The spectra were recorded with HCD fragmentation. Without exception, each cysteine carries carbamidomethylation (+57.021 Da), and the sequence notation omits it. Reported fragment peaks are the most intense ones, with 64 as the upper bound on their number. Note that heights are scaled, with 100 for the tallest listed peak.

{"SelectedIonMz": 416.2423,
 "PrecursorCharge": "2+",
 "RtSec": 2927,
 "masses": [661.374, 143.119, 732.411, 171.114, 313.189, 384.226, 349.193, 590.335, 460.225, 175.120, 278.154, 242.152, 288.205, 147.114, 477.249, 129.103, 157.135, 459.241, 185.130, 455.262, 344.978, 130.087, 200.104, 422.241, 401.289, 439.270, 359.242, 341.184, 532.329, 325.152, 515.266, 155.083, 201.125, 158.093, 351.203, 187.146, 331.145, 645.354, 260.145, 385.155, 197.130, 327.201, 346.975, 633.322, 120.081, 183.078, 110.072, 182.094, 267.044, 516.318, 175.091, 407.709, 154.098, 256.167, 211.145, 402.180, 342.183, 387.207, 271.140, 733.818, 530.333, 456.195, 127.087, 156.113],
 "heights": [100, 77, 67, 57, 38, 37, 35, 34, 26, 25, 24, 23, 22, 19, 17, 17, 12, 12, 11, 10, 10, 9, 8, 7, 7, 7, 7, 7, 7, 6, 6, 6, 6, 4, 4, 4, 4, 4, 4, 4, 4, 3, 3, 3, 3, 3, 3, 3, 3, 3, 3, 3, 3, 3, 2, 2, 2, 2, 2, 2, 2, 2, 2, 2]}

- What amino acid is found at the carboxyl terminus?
  K (lysine).

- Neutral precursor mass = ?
  From (m/z − 1.00728) × 2 we get 830.470 Da.

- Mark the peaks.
  147.114: y1; 278.154: y2; 349.193: y3; 477.249: y4; 590.335: y5; 661.374: y6; 732.411: y7; 171.114: b2; 242.152: b3; 129.103: y1-H2O; 130.087: y1-NH3; 260.145: y2-H2O; 459.241: y4-H2O; 460.225: y4-NH3; 143.119: a2; 157.135: internal AL-CO; 185.130: internal AL; 200.104: internal QA; 256.167: internal AAL; 313.189: internal ALQ; 331.145: internal QAM; 384.226: internal AALQ

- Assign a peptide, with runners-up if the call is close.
  VAALQAMK
Conf.: very high, 99%

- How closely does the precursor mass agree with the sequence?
  Theory gives m/z 416.2415; the error is then +2.0 ppm.

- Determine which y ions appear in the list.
  y1, y2, y3, y4, y5, y6 and y7.

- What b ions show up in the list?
  b2 and b3.

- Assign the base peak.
  The signal at m/z 661.374 corresponds to y6, namely the last 6 residues (ALQAMK), charge 1+.